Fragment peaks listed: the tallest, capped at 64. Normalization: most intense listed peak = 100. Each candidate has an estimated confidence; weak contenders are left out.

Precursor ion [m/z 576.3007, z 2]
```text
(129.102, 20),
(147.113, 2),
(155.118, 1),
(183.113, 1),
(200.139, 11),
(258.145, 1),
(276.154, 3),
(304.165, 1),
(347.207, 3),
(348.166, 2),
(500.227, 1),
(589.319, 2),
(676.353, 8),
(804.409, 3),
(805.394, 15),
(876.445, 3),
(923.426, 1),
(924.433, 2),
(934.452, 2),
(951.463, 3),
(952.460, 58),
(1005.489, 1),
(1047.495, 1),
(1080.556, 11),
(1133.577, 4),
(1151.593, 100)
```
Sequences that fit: {"AKFESLAEEK": "99%"}
Mods: none | Chemical formula: C51H82N12O18 | Error: -0.1 ppm | Explained intensity: 92% | Bond coverage: 7 of 9 | From protein: Hematopoietic lineage cell-specific protein (Hcls1, P49710) | Position in protein: 240-249 | Order not shown by the fragments: L6-E8
Interpreted peaks:
```text
(129.102, 20) = y1-H2O,
(147.113, 2) = y1,
(155.118, 1) = ?,
(183.113, 1) = b2-NH3,
(200.139, 11) = b2,
(258.145, 1) = y2-H2O,
(276.154, 3) = y2,
(304.165, 1) = ?,
(347.207, 3) = b3,
(348.166, 2) = ?,
(500.227, 1) = ?,
(589.319, 2) = y5,
(676.353, 8) = y6,
(804.409, 3) = ?,
(805.394, 15) = y7,
(876.445, 3) = b8,
(923.426, 1) = ?,
(924.433, 2) = ?,
(934.452, 2) = y8-H2O,
(951.463, 3) = ?,
(952.460, 58) = y8,
(1005.489, 1) = b9,
(1047.495, 1) = ?,
(1080.556, 11) = y9,
(1133.577, 4) = ?,
(1151.593, 100) = precursor
```

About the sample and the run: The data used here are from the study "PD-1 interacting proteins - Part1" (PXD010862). Taxon: Mus musculus. Sample details: material: CD4+ effector T cells; extract: Strep-Tactin affinity purification of PD-1 complexes. Proteolysis: trypsin. Mass spectrometer used: Orbitrap Fusion Lumos. Fragment peaks have been charge-reduced to 1+ wherever their charge could be determined.